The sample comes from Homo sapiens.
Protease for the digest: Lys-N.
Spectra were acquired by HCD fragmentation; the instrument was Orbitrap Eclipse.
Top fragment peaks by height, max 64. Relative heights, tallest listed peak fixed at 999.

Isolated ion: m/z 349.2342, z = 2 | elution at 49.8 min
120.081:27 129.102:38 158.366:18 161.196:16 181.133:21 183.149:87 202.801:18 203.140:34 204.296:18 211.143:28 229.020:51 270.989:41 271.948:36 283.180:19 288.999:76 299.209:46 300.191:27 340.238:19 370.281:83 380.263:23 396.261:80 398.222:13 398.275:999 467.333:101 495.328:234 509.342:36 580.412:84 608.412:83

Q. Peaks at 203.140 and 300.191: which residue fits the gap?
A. A difference of 97.051 is observed; it matches proline (P), residue mass 97.053.

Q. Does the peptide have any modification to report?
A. No reportable modification.

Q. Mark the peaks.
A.
* 203.140 = y2
* 300.191 = y3
* 299.209 = b3
* 398.275 = b4
* 495.328 = b5
* 608.412 = b6
* 380.263 = b4-H2O
* 370.281 = a4
* 467.333 = a5
* 183.149 = int. PL-CO
* 211.143 = int. PL

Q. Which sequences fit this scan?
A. KGIVPLA
Certainty: 99%
Alternative assignments: none

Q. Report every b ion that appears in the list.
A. b3, b4, b5 and b6.

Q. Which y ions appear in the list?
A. y2 and y3.

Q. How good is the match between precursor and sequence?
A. Compared with the calculated m/z (349.2340), the error amounts to +0.6 ppm.

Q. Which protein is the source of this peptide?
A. Protein disulfide-isomerase A3 (PDIA3, P30101), residues 75 to 81.